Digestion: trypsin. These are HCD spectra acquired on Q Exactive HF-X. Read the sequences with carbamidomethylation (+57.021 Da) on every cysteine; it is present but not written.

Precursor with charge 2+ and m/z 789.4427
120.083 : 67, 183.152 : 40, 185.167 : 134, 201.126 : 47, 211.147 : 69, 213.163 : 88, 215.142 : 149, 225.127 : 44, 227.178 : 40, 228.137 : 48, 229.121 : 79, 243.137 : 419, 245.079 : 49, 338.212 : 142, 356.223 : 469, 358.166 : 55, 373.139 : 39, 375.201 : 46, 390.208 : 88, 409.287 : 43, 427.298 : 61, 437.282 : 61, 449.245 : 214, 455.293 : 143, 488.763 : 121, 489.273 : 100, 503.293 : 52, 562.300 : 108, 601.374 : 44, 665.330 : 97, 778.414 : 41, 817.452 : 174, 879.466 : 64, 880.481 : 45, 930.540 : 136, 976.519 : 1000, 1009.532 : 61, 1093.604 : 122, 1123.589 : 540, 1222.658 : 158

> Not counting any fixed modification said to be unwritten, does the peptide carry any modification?
The answer is no.

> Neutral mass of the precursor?
The expression (m/z − 1.00728) × 2 evaluates to 1576.871 Da.

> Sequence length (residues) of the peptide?
Its length is 14 residues.

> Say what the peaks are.
665.33 -> y6; 778.41 -> y7; 879.47 -> y8; 976.52 -> y9; 488.76 -> y9^2+; 1123.59 -> y10; 562.30 -> y10^2+; 1222.66 -> y11; 243.14 -> b2; 356.22 -> b3; 455.29 -> b4; 225.13 -> b2-H2O; 338.21 -> b3-H2O; 437.28 -> b4-H2O; 215.14 -> a2; 427.30 -> a4; 185.17 -> internal LV-CO; 201.13 -> internal IS; 213.16 -> internal LV; 227.18 -> internal LL; 120.08 -> imm. F

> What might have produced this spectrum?
#1 ELLVFPTISSTNTR | very high
Probable co-eluting peptide: IDEQYLSEIIEAR/2 at m/z 789.91, with 229.12 -> b2; 358.17 -> b3; 375.20 -> y3; 601.37 -> y5; 817.45 -> y7; 930.54 -> y8; 1093.60 -> y9